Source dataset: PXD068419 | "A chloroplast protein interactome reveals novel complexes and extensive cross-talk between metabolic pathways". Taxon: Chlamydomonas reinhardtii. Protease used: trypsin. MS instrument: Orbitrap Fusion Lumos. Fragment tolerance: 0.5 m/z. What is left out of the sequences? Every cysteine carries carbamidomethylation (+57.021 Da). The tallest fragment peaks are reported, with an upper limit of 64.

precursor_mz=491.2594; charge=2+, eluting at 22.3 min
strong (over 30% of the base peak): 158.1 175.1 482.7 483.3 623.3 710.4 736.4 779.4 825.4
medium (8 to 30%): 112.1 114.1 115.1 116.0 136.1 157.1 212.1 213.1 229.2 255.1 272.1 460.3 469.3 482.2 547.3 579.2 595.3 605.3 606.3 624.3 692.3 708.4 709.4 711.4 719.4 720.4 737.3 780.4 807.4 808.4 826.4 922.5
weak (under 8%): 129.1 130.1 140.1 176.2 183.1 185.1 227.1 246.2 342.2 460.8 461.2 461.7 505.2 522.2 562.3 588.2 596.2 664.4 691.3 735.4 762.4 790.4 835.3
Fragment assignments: 175.1 is y1 +R, 246.2 is y2 +A, 460.3 is y4 +TL, 547.3 is y5 +S, 710.4 is y6 +Y, 825.4 is y7 +D, 272.1 is b2 +RD, 522.2 is b4 +YS, 623.3 is b5 +T, 736.4 is b6 +L, 807.4 is b7 +A, 157.1 is y1-H2O, 158.1 is y1-NH3, 229.2 is y2-NH3, 342.2 is y3-NH3, 255.1 is b2-NH3, 505.2 is b4-NH3, 605.3 is b5-H2O, 606.3 is b5-NH3, 719.4 is b6-NH3, 790.4 is b7-NH3, 129.1 is a1, 595.3 is a5, 708.4 is a6, 482.7 is prec-H2O++, 136.1 is imm. Y, 624.3 is b5 iso1, 711.4 is y6 iso1, 737.3 is b6 iso1, 826.4 is y7 iso1
Match: RDYSTLAR (0.99)
PTMs: none; Calculated monoisotopic mass: 980.5039 Da; Precursor mass error: +0.3 ppm